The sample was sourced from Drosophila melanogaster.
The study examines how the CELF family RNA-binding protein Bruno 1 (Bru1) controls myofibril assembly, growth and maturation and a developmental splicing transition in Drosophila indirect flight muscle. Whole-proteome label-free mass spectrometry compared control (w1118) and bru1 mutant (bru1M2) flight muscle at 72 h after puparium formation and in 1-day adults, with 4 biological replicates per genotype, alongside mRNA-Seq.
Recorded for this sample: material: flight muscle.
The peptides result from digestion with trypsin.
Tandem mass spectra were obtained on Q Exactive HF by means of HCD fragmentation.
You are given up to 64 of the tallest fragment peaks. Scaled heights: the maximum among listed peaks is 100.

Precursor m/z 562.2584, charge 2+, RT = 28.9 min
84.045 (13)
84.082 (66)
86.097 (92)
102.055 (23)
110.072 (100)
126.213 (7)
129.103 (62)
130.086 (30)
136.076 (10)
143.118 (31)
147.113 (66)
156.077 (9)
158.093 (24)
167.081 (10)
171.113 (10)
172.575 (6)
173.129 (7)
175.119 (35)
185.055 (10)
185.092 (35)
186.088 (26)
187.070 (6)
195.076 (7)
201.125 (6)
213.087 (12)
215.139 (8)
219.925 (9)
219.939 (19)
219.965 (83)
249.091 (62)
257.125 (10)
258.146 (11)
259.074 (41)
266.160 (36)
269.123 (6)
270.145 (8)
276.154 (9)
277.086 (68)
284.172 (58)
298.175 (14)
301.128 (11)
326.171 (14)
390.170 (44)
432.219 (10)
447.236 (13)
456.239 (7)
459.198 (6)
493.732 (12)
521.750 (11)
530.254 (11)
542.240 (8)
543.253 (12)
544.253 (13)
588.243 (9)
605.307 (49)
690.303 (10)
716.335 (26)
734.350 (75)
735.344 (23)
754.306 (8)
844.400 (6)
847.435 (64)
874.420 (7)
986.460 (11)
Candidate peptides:
1. M[Oxidation]EIESAYHK: 99%
Molecular formula: C48H74N12O17S
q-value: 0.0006
Protein match: 26S proteasome regulatory subunit 8 (Rpt6, O18413)
Position in protein: 7-15
Measured neutral mass: 1122.502 Da
Labelled peaks: 84.045 (immonium E-H2O) | 84.082 (immonium K-NH3) | 86.097 (immonium L/I) | 102.055 (immonium E) | 110.072 (immonium H) | 129.103 (y1-H2O) | 130.086 (y1-NH3) | 136.076 (immonium Y) | 147.113 (y1) | 213.087 (b2-CH4SO) | 249.091 (a2) | 259.074 (b2-H2O) | 266.160 (y2-H2O) | 277.086 (b2) | 284.172 (y2) | 301.128 (int YH) | 326.171 (b3-CH4SO) | 390.170 (b3) | 447.236 (y3) | 459.198 (int SAYH) | 605.307 (y5) | 716.335 (y6-H2O) | 734.350 (y6) | 847.435 (y7)